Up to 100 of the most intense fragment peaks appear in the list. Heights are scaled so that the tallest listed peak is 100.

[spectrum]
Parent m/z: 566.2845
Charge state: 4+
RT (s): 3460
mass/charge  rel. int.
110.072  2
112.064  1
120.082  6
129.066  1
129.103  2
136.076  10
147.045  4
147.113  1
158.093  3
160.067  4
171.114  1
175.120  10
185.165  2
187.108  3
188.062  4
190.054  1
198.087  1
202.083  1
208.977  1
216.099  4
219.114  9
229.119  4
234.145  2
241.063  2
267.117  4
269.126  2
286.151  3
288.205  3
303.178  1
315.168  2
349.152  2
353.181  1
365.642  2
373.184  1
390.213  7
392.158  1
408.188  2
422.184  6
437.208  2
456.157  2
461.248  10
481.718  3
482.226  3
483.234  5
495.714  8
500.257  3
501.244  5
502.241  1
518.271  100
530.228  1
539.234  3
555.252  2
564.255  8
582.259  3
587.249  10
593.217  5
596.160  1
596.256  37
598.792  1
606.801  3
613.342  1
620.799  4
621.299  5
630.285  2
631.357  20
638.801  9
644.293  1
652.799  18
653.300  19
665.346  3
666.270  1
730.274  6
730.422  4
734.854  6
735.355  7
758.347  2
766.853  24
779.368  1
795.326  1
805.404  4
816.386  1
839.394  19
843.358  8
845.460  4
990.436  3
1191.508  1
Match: [+42.0106]-M[+15.9949]EHHHLFSNILDVLGASQR [99%]
Modified residues: acetylation on the N-terminus and oxidation on M1; Molecular formula: C98H152N30O30S; Calculated mass: 2261.1011 Da; From protein: Rho guanine nucleotide exchange factor 16 (ARHGEF16, Q5VV41); Location: 323-341; Protein's organism: Homo sapiens
Peak labels:
175.12 → y1
303.18 → y2
390.21 → y3
461.25 → y4
518.27 → y5
631.36 → y6
730.42 → y7
845.46 → y8
190.05 → b1
456.16 → b3
593.22 → b4
730.27 → b5
365.64 → b5²⁺
843.36 → b6
422.18 → b6²⁺
990.44 → b7
495.71 → b7²⁺
539.23 → b8²⁺
1191.51 → b9
596.26 → b9²⁺
652.80 → b10²⁺
766.85 → b12²⁺
816.39 → b13²⁺
158.09 → y1-NH3
286.15 → y2-NH3
373.18 → y3-NH3
500.26 → y5-H2O
501.24 → y5-NH3
613.34 → y6-H2O
392.16 → b3-CH4SO
530.23 → b8-H2O²⁺
587.25 → b9-H2O²⁺
644.29 → b10-NH3²⁺
758.35 → b12-NH3²⁺
129.07 → GA internal
171.11 → LG internal
198.09 → SQ-H2O internal
202.08 → SN internal
216.10 → SQ internal
229.12 → LD internal
315.17 → SNI internal
349.15 → FSN internal
110.07 → immonium H
120.08 → immonium F
653.30 → b10²⁺ iso1

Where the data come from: Species: Homo sapiens. Fragment ions were generated by HCD.